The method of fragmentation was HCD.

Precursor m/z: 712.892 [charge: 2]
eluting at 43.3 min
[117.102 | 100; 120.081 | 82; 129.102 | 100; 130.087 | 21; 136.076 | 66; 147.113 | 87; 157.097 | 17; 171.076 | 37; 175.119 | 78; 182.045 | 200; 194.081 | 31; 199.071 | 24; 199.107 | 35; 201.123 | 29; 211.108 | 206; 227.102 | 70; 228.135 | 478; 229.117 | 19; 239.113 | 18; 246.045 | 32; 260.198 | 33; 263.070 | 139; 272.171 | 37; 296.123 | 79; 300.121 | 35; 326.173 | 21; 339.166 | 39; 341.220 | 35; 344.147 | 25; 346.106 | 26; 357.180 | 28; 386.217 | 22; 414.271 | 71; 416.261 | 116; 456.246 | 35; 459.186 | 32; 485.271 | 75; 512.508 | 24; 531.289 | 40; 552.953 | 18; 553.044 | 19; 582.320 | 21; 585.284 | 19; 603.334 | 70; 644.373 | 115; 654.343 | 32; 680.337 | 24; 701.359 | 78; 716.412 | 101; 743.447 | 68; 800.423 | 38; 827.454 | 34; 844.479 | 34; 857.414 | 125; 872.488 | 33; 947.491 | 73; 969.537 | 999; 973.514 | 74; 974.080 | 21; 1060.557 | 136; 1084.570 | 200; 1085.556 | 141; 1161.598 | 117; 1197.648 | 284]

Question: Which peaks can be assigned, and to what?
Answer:
y1 +R	175.119
y3 +QL	416.261
y4 +D	531.289
y5 +I	644.373
y6 +V	743.447
y7 +E	872.488
y8 +P	969.537
y8++	485.271
y9 +D	1084.570
y10 +I	1197.648
b2 +VQ	228.135
b3 +I	341.220
b4 +D	456.246
b2-NH3	211.108
internal PE-CO	199.107
internal ID-CO	201.123
internal PE	227.102
internal ID	229.117
internal IDP	326.173
internal QID	357.180

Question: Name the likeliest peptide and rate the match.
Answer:
1) VQIDPEVIDQLR (99%)

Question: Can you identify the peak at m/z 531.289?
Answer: mz=531.289; ion=y4; description=the last 4 residues (DQLR), charge 1+